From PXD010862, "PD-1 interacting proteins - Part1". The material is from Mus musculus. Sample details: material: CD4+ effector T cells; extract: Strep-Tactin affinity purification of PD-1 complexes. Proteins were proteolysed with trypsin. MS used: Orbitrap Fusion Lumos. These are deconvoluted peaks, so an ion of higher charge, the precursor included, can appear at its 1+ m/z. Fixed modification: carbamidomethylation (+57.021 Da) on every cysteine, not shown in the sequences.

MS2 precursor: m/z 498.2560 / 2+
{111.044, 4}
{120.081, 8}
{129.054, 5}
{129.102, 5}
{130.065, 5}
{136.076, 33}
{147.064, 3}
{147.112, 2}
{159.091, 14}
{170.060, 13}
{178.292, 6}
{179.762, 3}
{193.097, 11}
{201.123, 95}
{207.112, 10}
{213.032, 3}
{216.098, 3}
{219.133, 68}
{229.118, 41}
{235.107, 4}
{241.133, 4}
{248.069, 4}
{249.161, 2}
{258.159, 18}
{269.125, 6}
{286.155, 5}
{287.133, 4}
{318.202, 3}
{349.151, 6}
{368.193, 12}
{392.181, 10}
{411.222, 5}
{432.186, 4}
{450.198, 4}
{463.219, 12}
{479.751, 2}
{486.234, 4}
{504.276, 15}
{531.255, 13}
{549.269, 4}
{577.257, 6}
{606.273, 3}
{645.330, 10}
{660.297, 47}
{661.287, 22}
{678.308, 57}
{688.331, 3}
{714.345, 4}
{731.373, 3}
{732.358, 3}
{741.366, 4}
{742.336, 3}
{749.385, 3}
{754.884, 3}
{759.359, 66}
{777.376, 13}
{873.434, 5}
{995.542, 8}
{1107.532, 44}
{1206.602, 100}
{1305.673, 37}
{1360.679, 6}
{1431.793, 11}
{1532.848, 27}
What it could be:
* DLYANTVLS - 0.99
Molecular formula: C44H70N10O16
Precursor error: +0.3 ppm
Cleavages seen: 6 of 8
Measured neutral mass: 994.497 Da
Stretches of unproven order: D1-L2, L8-S9
Explained peaks:
* 136.076 = immonium Y
* 201.123 = a2
* 207.112 = internal-YA-CO
* 216.098 = internal-NT
* 219.133 = y2
* 229.118 = b2
* 235.107 = internal-YA
* 269.125 = internal-ANT-H2O
* 287.133 = internal-ANT
* 318.202 = y3
* 349.151 = internal-YAN
* 392.181 = b3
* 450.198 = internal-YANT
* 463.219 = b4
* 549.269 = a5
* 577.257 = b5
* 660.297 = b6-H2O
* 661.287 = b6-NH3
* 678.308 = b6
* 749.385 = y7-H2O
* 759.359 = b7-H2O
* 777.376 = b7
* 873.434 = b8-NH3